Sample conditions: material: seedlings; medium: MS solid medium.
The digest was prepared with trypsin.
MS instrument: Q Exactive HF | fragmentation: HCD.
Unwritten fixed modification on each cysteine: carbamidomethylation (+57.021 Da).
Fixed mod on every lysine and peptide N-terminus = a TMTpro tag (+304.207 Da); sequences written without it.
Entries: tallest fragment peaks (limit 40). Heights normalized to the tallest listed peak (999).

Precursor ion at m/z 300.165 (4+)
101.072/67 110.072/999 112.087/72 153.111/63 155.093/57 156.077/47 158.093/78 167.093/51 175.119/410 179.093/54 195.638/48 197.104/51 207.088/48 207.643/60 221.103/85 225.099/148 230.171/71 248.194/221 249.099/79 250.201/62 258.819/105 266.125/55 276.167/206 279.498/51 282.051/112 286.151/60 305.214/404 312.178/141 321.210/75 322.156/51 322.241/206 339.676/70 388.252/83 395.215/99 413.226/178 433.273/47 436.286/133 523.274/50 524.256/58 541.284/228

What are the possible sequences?
QSHQHTR [99%]

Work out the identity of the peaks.
175.12  y1
276.17  y2
413.23  y3
541.28  y4
339.68  y5++
433.27  b1
158.09  y1-NH3
395.22  y3-H2O
523.27  y4-H2O
524.26  y4-NH3
197.10  internal-SH-CO
207.09  internal-SH-H2O
225.10  internal-SH
266.13  internal-HQ
101.07  immonium Q
110.07  immonium H
112.09  immonium R-NH3
305.21  cleaved tag

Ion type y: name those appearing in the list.
y1, y2, y3, y4 and y5.

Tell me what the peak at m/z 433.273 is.
That peak, m/z 433.273, is b1: the first residue (Q), charge 1+.